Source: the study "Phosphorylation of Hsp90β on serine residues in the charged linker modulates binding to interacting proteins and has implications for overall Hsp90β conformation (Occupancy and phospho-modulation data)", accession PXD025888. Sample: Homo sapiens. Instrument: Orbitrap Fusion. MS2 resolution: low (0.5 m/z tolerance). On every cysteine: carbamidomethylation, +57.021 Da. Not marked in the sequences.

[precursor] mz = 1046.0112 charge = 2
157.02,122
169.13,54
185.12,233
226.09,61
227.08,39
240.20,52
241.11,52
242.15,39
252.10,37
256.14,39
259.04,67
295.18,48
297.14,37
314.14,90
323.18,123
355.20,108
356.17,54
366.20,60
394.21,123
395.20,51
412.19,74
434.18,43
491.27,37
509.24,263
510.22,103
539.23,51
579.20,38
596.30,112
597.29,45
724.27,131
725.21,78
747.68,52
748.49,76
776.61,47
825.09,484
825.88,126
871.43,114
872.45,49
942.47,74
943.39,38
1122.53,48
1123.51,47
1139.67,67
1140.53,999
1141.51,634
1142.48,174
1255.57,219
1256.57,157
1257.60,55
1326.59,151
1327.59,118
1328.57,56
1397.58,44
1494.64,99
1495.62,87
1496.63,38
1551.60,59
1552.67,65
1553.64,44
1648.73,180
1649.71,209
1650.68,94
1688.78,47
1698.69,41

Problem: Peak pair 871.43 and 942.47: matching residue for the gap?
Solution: Measured gap 71.04 versus residue mass 71.04: a match to alanine (A).

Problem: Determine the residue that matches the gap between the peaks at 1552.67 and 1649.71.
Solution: Observed difference: 97.04. Matching residue: proline (P). Residue mass: 97.05.

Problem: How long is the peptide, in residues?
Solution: Residue count: 20.

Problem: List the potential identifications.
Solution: ALEEPGPAADPTAFQGPWAR[Label:13C(6)15N(4)]
Estimated probability: 99%

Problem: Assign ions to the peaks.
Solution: a2 (157.02), y1 or b2 (185.12), y2 (256.14), b3-NH3 (297.14), b3 (314.14), y4 (539.23), y5 (596.30), b6 (597.29), y6 (724.27), y6 13C (725.21), y16++ (825.09), y7 (871.43), y7 13C (872.45), y8 (942.47), y8 13C (943.39), y10-H2O (1122.53), y10 (1140.53), y10 13C (1141.51), y11 (1255.57), y11 13C (1256.57), y12 (1326.59), y12 13C (1327.59), y13 (1397.58), y14 (1494.64), y15 (1551.60), b16 (1552.67), b16 13C (1553.64), y16 (1648.73), b17 (1649.71), b17 13C (1650.68)

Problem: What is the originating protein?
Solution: Dynein axonemal assembly factor 5 (DNAAF5, Q86Y56), residues 56 to 75.

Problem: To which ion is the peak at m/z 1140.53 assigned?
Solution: m/z 1140.53, ion y10, the last 10 residues (PTAFQGPWAR), charge 1+.